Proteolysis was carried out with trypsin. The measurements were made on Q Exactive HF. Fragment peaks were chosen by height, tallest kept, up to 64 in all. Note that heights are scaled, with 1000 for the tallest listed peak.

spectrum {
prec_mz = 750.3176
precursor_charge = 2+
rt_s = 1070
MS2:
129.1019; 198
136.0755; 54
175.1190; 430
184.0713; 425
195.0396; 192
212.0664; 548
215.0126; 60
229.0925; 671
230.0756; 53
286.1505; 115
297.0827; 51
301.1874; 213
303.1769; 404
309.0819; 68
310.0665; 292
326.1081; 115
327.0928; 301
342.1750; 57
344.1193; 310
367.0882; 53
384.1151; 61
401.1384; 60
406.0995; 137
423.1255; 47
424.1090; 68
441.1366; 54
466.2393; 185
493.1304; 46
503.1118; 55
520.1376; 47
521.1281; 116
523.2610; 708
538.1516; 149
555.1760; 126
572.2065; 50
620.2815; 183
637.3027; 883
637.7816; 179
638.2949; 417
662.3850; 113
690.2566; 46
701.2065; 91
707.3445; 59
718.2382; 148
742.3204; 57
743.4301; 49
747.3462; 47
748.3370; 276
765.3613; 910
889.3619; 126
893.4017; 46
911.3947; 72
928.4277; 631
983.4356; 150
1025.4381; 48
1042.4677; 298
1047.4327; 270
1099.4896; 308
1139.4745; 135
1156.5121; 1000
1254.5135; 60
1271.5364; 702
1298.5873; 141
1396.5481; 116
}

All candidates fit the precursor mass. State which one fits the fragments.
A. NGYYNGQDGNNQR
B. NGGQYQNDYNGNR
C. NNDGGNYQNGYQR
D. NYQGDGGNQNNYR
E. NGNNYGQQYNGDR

C
Looking at matched b and y ions, we get 2 for A, 3 for B, 15 for C, 1 for D and 1 for E.

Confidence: confident
Peaks accounted for:
1156.5121 y10
765.3613 y6
637.3027 y5
523.2610 y4
1271.5364 y11
229.0925 b2
928.4277 y7
212.0664 b2-NH3
175.1190 y1
303.1769 y2
344.1193 b3
1099.4896 y9
327.0928 b3-NH3
1042.4677 y8
748.3370 y6-NH3
466.2393 y3
620.2815 y5-NH3
718.2382 b7-NH3
1139.4745 y10-NH3
555.1760 b6-NH3
326.1081 b3-H2O
286.1505 y2-NH3
911.3947 y7-NH3
384.1151 b4-NH3
1254.5135 y11-NH3
401.1384 b4
136.0755 imm. Y
441.1366 b5-NH3
230.0756 int. ND
572.2065 b6
1025.4381 y8-NH3